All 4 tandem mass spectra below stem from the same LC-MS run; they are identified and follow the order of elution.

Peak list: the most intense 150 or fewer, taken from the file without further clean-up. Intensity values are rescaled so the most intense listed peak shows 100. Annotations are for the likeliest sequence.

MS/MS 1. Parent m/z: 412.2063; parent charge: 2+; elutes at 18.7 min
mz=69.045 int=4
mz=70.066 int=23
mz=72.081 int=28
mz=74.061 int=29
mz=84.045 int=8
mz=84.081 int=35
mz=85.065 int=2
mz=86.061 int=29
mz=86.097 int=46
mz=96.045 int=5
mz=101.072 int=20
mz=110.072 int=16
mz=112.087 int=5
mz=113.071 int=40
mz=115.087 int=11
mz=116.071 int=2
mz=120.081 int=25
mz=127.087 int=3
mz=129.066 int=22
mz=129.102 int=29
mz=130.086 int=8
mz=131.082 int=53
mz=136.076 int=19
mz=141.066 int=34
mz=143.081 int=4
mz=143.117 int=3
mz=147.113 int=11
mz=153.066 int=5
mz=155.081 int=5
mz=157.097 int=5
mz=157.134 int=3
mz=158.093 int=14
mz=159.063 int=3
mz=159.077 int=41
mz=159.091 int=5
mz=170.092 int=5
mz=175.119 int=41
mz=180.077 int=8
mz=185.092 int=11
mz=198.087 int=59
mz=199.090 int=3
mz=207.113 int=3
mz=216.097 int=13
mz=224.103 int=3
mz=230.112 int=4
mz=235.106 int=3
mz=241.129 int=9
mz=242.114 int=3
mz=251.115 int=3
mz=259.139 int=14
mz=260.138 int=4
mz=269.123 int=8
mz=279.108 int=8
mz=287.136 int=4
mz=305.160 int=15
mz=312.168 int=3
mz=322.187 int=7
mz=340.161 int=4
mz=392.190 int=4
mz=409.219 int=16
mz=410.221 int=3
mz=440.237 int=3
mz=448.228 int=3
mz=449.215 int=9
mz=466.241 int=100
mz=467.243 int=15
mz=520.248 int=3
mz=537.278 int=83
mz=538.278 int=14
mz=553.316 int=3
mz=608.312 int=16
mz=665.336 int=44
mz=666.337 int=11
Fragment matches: y4 (466.241) | y5 (537.278) | b3-H2O (198.087) | a2 (131.082) | y7 (665.336) | b2 (159.077) | y1 (175.119) | b2-H2O (141.066) | imm. T (74.061) | imm. F (120.081) | int GA (129.066) | int GA-CO (101.072) | y6 (608.312) | y3 (409.219) | y4 M+1 (467.243) | y2-NH3 (305.160) | a4 (259.139) | y5 M+1 (538.278) | y1-NH3 (158.093) | b3 (216.097) | int AA-CO (115.087) | y7 M+1 (666.337) | y4-NH3 (449.215) | b4-H2O (269.123) | y2 (322.187) | imm. R-NH3 (112.087) | b5-H2O (340.161) | int TGA (230.112) | b4 (287.136) | int AA (143.081) | y5-H2O++ (260.138) | y3-NH3 (392.190) | int SF-CO (207.113) | int SF (235.106) | y4-H2O (448.228) | y3 M+1 (410.221) | b3-H2O M+1 (199.090) | y5-NH3 (520.248)
Possible identities:
- GTGAAGSFR 99%
Modifications: none; Precursor error: -0.4 ppm; Residues whose order the peaks leave open: G1-T2

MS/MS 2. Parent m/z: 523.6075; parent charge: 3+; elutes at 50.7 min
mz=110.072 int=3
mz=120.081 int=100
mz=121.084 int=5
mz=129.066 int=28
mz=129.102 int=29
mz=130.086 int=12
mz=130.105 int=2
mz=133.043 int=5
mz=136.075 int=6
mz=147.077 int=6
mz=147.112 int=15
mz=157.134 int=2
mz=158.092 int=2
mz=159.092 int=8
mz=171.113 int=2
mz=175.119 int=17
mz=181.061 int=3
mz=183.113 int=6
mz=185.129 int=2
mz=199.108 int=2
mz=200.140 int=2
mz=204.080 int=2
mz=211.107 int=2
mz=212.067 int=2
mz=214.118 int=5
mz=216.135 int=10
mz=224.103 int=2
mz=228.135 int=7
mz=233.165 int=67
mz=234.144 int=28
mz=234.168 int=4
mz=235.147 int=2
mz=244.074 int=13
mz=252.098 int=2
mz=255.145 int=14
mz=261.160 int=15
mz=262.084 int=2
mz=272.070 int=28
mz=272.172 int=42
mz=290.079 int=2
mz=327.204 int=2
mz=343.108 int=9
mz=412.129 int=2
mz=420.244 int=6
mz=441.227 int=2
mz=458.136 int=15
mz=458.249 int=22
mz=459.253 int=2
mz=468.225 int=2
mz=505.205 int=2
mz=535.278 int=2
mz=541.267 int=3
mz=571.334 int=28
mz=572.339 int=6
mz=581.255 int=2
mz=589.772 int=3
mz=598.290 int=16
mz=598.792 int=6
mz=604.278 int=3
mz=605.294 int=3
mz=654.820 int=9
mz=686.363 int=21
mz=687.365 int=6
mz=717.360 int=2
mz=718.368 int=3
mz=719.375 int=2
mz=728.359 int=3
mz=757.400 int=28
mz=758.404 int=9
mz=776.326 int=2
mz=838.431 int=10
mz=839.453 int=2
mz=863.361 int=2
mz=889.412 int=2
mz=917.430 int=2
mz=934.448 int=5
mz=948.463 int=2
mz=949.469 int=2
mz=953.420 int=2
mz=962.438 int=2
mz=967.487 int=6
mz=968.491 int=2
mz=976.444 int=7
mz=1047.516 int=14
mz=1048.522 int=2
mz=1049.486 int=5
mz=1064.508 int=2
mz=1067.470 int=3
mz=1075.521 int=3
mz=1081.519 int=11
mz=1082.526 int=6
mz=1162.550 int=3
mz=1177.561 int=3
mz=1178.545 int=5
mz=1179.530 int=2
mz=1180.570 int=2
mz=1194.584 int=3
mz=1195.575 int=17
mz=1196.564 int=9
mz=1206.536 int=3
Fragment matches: imm. F (120.081) | a2 (233.165) | y1-H2O (129.102) | y2 (234.144) | y10 (1195.575) | y10++ (598.290) | y1 (147.112) | b2 (261.160) | y1-NH3 (130.086) | y9 (1081.519) | y2-H2O (216.135) | y7 (838.431) | y11++ (654.820) | int IN (228.135) | y8 (967.487) | y10++ M+1 (598.792) | y9 M+1 (1082.526) | y4 (420.244) | imm. F M+1 (121.084) | y10-NH3 (1178.545) | a2 M+1 (234.168) | y12++ (728.359) | y10-H2O (1177.561) | y9++ (541.267) | y10-NH3++ (589.772) | y1-H2O M+1 (130.105) | y9-NH3 (1064.508) | int NNEF (505.205) | y8-H2O (949.469) | y2 M+1 (235.147) | y8 M+1 (968.491) | int IN-CO (200.140) | y5 (535.278)
Possible identities:
- LFINNEFRDSVSK 99%
Modifications: none; Precursor error: +0.8 ppm; Residues whose order the peaks leave open: F7-R8, S10-V11

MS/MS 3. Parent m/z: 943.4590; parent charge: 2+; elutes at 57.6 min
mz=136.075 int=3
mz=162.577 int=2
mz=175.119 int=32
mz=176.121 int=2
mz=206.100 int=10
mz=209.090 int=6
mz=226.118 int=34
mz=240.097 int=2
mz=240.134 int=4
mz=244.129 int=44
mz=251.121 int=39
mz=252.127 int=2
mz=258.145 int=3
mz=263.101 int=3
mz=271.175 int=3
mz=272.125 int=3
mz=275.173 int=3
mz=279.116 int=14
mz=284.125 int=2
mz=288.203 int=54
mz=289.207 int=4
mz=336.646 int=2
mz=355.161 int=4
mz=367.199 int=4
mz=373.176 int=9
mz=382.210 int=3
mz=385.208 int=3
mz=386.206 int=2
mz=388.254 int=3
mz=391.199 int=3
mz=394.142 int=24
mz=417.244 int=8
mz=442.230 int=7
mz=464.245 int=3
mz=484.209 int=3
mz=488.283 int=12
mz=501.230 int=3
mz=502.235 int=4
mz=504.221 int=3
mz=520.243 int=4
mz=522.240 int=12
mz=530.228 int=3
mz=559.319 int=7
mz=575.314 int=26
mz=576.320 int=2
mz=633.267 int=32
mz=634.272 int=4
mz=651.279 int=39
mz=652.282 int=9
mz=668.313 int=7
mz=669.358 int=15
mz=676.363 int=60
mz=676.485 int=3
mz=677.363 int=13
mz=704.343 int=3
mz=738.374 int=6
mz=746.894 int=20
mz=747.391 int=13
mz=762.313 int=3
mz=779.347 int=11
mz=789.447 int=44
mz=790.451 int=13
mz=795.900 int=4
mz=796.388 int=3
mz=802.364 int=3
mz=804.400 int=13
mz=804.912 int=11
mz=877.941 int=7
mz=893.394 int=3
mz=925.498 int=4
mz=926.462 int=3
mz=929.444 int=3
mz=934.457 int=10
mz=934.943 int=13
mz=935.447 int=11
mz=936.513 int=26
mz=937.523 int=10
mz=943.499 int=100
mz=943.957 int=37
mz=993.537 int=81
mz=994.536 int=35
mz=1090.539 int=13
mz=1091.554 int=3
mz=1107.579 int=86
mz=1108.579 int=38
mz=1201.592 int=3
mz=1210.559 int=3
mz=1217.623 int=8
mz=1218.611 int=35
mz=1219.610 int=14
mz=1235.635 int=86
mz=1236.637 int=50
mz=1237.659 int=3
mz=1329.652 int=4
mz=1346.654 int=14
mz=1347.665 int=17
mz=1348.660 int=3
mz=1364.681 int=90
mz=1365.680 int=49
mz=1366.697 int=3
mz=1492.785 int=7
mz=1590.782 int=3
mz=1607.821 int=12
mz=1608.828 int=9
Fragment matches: y12 (1364.681) | y10 (1107.579) | y11 (1235.635) | y9 (993.537) | y6 (676.363) | y2 (288.203) | y11 M+1 (1236.637) | y12 M+1 (1365.680) | int DK (244.129) | y7 (789.447) | b5 (651.279) | a2 (251.121) | y10 M+1 (1108.579) | y9 M+1 (994.536) | y11-NH3 (1218.611) | b5-H2O (633.267) | y1 (175.119) | y5 (575.314) | y8 (936.513) | b3 (394.142) | y13++ (746.894) | y12-NH3 (1347.665) | b2 (279.116) | y11-NH3 M+1 (1219.610) | y12-H2O (1346.654) | y6 M+1 (677.363) | y14++ (804.400) | y13++ M+1 (747.391) | p-NH3++ (934.943) | y7 M+1 (790.451) | y10-NH3 (1090.539) | y14 (1607.821) | y4 (488.283) | b4 (522.240) | b6 (779.347) | p-NH3++ M+1 (935.447) | p-H2O++ (934.457) | y8 M+1 (937.523) | y14 M+1 (1608.828) | b5 M+1 (652.282) | y11-H2O (1217.623) | y3 (417.244) | y13 (1492.785) | y15++ (877.941) | y13-NH3++ (738.374) | y14-NH3++ (795.900) | b5-H2O M+1 (634.272) | int KE-H2O (240.134) | y2 M+1 (289.207) | int FDKE (520.243) | y14-NH3 (1590.782) | y12-NH3 M+1 (1348.660) | int DKEQ (501.230) | b7 (893.394) | int FDK (391.199) | b4-H2O (504.221) | b10 (1210.559) | int FD (263.101) | int KE (258.145) | b6-NH3 (762.313) | y2-NH3 (271.175) | int KEQ (386.206) | a2 M+1 (252.127) | y5 M+1 (576.320) | y1 M+1 (176.121)
Possible identities:
- MFDKEQNGFITSAELR 99%
Modifications: none; Precursor error: -0.3 ppm; Residues whose order the peaks leave open: none

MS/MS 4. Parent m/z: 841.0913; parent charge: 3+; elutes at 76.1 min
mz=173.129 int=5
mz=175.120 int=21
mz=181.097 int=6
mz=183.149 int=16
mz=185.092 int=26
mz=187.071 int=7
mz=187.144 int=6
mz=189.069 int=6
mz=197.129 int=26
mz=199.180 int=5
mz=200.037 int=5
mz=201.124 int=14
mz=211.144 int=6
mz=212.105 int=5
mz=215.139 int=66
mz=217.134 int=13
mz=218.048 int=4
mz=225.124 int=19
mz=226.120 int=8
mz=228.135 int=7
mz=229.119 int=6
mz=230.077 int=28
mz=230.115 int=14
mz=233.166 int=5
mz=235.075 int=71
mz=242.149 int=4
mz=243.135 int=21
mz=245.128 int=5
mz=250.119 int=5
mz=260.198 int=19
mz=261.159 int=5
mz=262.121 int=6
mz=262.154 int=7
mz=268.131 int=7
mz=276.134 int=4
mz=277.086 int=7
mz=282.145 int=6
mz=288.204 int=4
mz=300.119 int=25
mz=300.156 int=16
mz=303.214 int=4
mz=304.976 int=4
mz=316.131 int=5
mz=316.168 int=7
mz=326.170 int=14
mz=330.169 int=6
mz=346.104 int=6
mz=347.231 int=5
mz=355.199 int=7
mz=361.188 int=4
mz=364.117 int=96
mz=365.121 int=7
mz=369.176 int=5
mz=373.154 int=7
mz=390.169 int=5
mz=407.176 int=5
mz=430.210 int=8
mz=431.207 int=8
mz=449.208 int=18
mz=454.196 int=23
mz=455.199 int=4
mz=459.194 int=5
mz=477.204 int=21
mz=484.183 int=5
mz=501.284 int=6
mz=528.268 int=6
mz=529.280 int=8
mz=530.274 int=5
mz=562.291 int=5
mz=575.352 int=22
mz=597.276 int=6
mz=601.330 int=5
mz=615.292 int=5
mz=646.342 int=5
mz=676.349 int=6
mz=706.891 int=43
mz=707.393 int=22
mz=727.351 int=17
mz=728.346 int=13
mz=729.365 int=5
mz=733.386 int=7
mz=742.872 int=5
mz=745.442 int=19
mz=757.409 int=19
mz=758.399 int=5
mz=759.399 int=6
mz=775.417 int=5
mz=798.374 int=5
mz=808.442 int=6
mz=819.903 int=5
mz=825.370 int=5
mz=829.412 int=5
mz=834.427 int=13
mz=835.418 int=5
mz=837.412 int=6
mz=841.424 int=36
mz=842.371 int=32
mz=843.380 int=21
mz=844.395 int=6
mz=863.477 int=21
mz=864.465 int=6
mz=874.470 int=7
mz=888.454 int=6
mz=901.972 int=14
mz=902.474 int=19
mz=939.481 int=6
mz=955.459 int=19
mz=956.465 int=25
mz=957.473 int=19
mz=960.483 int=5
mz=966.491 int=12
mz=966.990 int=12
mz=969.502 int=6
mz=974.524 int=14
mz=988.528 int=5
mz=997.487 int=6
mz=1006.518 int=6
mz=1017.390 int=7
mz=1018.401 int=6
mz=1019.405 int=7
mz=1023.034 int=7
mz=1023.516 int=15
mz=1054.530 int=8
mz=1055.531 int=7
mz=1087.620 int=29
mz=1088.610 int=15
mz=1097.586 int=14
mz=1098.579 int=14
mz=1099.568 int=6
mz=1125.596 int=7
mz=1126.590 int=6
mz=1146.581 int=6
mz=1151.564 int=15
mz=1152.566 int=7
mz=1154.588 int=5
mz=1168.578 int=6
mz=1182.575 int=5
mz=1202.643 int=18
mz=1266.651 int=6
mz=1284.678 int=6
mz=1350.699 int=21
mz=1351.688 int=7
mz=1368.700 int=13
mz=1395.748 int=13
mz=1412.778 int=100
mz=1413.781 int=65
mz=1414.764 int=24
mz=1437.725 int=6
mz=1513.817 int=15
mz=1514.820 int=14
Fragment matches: y12 (1412.778) | b3 (364.117) | b2 (235.075) | y12 M+1 (1413.781) | y12++ (706.891) | y9 (1087.620) | b3-CH4SO (300.119) | y12++ M+1 (707.393) | b4 (477.204) | y2 (260.198) | y13++ (757.409) | y16++ M+1 (902.474) | y10 (1202.643) | a4 (449.208) | int LEG (300.156) | y13 (1513.817) | int PLD (326.170) | y16++ (901.972) | y13 M+1 (1514.820) | y8 (974.524) | y12-NH3 (1395.748) | y17++ (966.491) | y17++ M+1 (966.990) | y18++ (1023.034) | b3 M+1 (365.121) | y15-H2O++ (864.465) | y3++ (187.144) | int LEG-H2O (282.145) | b3-H2O (346.104) | b4-H2O (459.194) | p-NH3+++ (835.418) | int M(+15.99)EI (390.169)
Possible identities:
- SM(+15.99)EILEGMTTPLDLNDRESLLK 99%
Modifications: oxidation on M2; Precursor error: +2.7 ppm; Residues whose order the peaks leave open: S1-M2, G7-T9, P11-L12, N15-S19, L21-K22

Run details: The sample is from Dreissena polymorpha. Peptides were generated by digestion with trypsin. The peptides were measured on Q Exactive HF.